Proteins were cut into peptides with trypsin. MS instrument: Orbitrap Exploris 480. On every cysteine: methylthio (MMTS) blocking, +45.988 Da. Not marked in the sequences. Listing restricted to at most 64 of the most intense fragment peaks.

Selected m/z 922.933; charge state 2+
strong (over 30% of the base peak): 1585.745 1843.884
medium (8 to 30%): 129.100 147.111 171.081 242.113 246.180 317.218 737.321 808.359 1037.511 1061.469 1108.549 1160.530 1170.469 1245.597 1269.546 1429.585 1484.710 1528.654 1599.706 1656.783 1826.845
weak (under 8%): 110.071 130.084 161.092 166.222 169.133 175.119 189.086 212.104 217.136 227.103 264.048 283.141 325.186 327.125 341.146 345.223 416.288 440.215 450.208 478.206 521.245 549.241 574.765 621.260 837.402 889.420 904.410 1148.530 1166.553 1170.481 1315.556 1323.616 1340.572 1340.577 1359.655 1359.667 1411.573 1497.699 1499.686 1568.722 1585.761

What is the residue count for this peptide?
Residue count: 18.

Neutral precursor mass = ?
Evaluating 2 × (m/z − 1.00728) gives 1843.851 Da.

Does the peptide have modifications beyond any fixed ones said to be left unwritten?
No.

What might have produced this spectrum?
#1 STAPENHALSSACNVAVK (prob. 99%)

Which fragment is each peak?
110.071 imm H, 130.084 y1-NH3, 147.111 y1, 161.092 a2, 189.086 b2, 227.103 internal-PE, 242.113 b3-H2O, 246.180 y2, 264.048 internal-CN, 317.218 y3, 341.146 internal-PEN, 416.288 y4, 478.206 internal-PENH, 549.241 internal-PENHA, 574.765 b12-H2O^2, 737.321 b7, 808.359 b8, 837.402 y8, 904.410 b9-NH3, 1037.511 y10, 1108.549 y11, 1148.530 b12-H2O, 1166.553 b12, 1245.597 y12, 1315.556 b13, 1359.655 y13, 1411.573 b14-H2O, 1429.585 b14, 1528.654 b15, 1568.722 y15-NH3, 1585.745 y15, 1599.706 b16, 1656.783 y16

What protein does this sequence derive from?
Vitellogenin (W6I1T1, Acipenser ruthenus), residues 379 to 396; the same sequence is also encoded elsewhere (other genes: 2).